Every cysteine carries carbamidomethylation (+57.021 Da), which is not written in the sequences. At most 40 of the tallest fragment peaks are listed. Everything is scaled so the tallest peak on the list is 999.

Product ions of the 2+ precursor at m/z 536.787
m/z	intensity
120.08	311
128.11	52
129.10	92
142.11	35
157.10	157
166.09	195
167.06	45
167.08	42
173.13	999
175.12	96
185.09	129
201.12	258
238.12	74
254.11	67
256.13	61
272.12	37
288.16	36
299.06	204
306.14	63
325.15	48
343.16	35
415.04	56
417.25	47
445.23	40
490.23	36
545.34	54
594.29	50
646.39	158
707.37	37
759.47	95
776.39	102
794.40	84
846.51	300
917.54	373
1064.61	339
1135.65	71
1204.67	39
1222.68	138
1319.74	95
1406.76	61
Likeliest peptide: KASYSGISLF [fairly high]
PTMs: none | Chemical formula: C50H77N11O15 | Theoretical neutral mass: 1071.5601 Da | Share of listed intensity explained: 15% | Protein match: Decorin (dcn.S, Q6GNX8) | Protein's organism: Xenopus laevis | Cleavage: one end was not made by the enzyme | Order not shown by the fragments: K1-G6
Assignments: imm. F at 120.08, y1 at 166.09, b6 at 594.29, b7 at 707.37, b8-H2O at 776.39, b8 at 794.40

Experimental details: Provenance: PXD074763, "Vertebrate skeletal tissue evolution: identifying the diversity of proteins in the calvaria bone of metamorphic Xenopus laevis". Source organism: Xenopus laevis. Conditions of this sample: material: calvaria bone (frontoparietal); time: stage NF60 (metamorphic tadpole). The proteins underwent trypsin digestion. Tandem mass spectra were obtained on Q Exactive HF-X. Charge deconvolution was applied to those fragments whose charge was readable.